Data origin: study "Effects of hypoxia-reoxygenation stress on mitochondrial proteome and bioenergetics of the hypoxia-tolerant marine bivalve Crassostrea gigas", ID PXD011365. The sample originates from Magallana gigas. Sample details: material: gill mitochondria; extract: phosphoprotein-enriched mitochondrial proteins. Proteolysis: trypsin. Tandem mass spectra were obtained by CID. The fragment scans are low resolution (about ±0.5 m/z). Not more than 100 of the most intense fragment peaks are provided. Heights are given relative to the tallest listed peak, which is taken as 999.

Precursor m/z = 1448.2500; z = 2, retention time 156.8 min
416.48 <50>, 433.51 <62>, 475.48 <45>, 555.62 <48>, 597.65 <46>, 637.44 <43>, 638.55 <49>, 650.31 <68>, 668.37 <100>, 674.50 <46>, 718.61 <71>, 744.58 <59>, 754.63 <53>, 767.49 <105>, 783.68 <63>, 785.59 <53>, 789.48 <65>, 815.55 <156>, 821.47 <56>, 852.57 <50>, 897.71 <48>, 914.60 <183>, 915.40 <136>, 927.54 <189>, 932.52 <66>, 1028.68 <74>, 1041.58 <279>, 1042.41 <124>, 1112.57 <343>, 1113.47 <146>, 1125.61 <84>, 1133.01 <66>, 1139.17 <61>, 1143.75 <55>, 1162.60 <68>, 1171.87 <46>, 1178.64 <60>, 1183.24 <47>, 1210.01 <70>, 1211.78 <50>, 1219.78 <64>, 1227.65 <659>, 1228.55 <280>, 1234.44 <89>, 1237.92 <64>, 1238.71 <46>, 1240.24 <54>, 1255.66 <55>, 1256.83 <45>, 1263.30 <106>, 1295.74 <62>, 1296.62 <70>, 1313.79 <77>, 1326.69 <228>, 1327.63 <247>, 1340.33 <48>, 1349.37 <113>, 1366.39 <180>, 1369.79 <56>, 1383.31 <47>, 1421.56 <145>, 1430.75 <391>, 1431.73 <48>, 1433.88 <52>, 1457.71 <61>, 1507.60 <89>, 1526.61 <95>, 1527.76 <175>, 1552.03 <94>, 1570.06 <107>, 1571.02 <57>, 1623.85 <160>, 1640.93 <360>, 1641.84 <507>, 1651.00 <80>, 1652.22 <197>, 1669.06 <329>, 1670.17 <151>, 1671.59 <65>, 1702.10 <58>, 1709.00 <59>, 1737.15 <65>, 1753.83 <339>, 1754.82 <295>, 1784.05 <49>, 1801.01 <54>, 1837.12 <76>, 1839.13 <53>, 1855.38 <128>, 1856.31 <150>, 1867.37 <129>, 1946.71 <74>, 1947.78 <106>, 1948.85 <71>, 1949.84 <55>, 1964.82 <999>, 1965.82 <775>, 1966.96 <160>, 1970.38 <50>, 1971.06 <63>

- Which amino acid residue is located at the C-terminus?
  Lysine, K.

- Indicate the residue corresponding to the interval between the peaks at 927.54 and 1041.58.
  The interval measures 114.04 and matches asparagine (N), residue mass 114.04.

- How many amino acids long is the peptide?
  It contains 26 residues.

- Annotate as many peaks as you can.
  927.54 = y7, 1041.58 = y8, 1112.57 = y9, 1227.65 = y10, 1326.69 = y11, 1640.93 = y14, 1753.83 = y15, 1263.30 = y22++, 785.59 = b8, 932.52 = b9, 1369.79 = b13, 1570.06 = b15, 1669.06 = b16, 1784.05 = b17, 1623.85 = y14-NH3, 914.60 = b9-H2O, 1237.92 = b12-H2O, 1552.03 = b15-H2O, 1651.00 = b16-H2O, 1837.12 = b18-H2O, 767.49 = y6 or b8-H2O, 915.40 = b9-H2O isotope, 1042.41 = y8 isotope, 1113.47 = y9 isotope, 1228.55 = y10 isotope, 1571.02 = b15 isotope, 1670.17 = b16 isotope, 1754.82 = y15 isotope

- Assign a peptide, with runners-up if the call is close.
  AVSLALTEFPILNSIVDANC[Carbamidomethyl]ENITYK
Conf.: 99%